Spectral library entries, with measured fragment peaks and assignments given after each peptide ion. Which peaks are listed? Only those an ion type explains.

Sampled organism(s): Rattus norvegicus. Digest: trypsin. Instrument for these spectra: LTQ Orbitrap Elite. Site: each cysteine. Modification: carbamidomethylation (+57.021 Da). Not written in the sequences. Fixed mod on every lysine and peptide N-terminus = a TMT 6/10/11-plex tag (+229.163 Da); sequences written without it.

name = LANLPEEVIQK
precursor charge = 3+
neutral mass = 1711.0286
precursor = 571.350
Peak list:
102.055 , 107 = immonium E
199.107 , 52 = internal PE-CO
227.103 , 201 = internal PE
230.170 , 314 = cleaved tag
343.255 , 91 = b1
356.145 , 215 = internal PEE
376.276 , 1000 = y1
414.291 , 89 = b2
487.307 , 176 = y2-NH3
504.335 , 457 = y2
528.335 , 430 = b3
613.424 , 132 = a4
617.418 , 282 = y3
641.419 , 567 = b4
867.516 , 154 = b6
996.555 , 199 = b7
//
Chance of being right: 99%

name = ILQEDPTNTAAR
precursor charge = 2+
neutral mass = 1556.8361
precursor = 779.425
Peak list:
158.092 , 35 = y1-NH3
175.119 , 220 = y1
230.170 , 714 = cleaved tag
315.259 , 254 = a1
343.254 , 386 = b1
456.338 , 160 = b2
515.261 , 40 = y5-NH3
584.396 , 75 = b3
712.380 , 39 = y7-H2O
713.366 , 63 = y7-NH3
713.445 , 58 = b4
730.384 , 1000 = y7
828.467 , 436 = b5
845.423 , 52 = y8
974.467 , 47 = y9
1102.533 , 44 = y10
1215.620 , 125 = y11
1383.741 , 45 = b11
//
Chance of being right: 99%